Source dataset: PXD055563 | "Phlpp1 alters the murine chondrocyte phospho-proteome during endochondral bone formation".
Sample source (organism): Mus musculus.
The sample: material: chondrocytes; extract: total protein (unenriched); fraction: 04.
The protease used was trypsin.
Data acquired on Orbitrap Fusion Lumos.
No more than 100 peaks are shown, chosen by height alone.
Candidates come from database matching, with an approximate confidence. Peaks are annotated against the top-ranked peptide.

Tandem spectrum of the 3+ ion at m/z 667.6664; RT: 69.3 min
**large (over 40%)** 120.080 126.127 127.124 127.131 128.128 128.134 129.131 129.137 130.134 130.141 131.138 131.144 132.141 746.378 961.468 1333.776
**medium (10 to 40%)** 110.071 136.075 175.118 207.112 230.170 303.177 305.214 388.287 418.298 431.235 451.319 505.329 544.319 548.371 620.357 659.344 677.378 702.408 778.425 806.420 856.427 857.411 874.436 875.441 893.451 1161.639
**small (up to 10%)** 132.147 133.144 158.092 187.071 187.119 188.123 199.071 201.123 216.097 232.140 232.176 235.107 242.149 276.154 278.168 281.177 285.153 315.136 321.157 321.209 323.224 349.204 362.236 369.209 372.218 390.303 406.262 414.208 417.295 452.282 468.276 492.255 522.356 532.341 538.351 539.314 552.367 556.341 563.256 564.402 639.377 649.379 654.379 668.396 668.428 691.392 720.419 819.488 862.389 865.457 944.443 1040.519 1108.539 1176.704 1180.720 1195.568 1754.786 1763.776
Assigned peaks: y1 +R (175.118), y2 +G (232.140), y3 +A (303.177), y4 +Q (431.235), y5 +L (544.319), y6 +D (659.344), y7 +S (746.378), y8 +Q (874.436), y9 +S (961.468), y10 +F (1108.539), y11 +S (1195.568), b1 +[+304.2071]-L (418.298), b2 +S (505.329), b3 +D (620.357), b4 +G (677.378), b5 +E (806.420), b6 +S (893.451), b7 +F (1040.519), y1-17 (158.092), y4-17 (414.208), y8-18 (856.427), y8-17 (857.411), y9-17 (944.443), b6-18 (875.441), a1 (390.303), a4 (649.379), a5 (778.425), a6 (865.457), internal GE (187.071), internal SF-28 (207.112), internal SQ (216.097), internal SF (235.107), internal LQ (242.149), immonium F (120.080), intact tag (305.214), tag reporter (126.127), tag reporter (127.124), tag reporter (127.131), tag reporter (128.128), tag reporter (128.134), tag reporter (129.131), tag reporter (129.137), tag reporter (130.134), tag reporter (130.141), tag reporter (131.138), tag reporter (131.144), tag reporter (132.141), tag reporter (132.147), tag reporter (133.144)
Candidate sequences:
#1 [+304.2071]-LSDGESFSQSDLQAGR	0.99
Chemical formula: C77[13C]7H134N22[15N]2O32
Mass error: +0.1 ppm
Explained intensity: 79%
Cleavages seen: 15 of 15